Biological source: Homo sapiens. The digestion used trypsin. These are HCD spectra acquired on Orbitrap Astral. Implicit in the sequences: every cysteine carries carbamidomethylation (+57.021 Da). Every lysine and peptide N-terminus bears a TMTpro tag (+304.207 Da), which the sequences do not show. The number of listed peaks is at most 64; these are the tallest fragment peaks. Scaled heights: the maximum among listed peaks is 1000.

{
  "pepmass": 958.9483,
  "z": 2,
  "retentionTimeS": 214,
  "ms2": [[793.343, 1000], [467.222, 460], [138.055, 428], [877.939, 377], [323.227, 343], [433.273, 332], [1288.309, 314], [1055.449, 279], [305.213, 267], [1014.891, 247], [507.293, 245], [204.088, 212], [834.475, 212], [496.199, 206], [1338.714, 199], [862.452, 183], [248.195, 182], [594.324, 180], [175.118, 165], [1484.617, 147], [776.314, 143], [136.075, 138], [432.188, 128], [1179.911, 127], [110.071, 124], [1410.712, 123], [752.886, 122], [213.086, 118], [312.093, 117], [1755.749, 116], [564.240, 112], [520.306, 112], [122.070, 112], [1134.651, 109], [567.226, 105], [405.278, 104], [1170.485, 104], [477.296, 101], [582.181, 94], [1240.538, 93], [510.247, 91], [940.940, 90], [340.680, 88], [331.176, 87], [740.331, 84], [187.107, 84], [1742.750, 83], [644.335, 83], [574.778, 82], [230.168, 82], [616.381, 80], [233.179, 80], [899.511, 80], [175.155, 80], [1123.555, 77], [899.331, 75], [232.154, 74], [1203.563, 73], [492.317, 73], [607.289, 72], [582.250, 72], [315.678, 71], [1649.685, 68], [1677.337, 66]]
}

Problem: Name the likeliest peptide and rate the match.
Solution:
1. QSQVDFDNPDYER (confidence 0.99)

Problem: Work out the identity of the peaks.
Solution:
ion	m/z
imm Y	136.075
y(1)	175.118
intact tag	305.213
a(1)	405.278
b(1)	433.273
y(3)	467.222
a(2)	492.317
b(2)	520.306
y(4)-H2O	564.240
y(4)	582.250
y(6)-NH3	776.314
y(6)	793.343
b(5)	862.452
y(8)	1055.449
y(9)	1170.485
y(12)	1484.617
b(12)	1742.750